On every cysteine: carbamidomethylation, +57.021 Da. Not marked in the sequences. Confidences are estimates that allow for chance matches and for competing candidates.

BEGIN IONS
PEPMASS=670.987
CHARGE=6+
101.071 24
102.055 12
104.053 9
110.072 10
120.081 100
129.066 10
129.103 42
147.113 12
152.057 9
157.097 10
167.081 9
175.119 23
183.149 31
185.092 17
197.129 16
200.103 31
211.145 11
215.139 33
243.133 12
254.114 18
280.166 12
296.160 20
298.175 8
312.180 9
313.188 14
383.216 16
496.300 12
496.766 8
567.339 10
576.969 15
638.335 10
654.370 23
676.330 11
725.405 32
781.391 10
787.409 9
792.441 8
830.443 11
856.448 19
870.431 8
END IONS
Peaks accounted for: no ion series assigned
Likeliest peptide: unidentified

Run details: Sample organism: Neurospora crassa. Sample conditions: strain: FGSC 2489; genotype: wild type; medium: Vogel's salts, pre-grown on 2% sucrose; treatment: cellobiose; dose: 0.5%; time: 2 minute; extract: IMAC phosphopeptide enrichment. Instrument of acquisition: Q Exactive.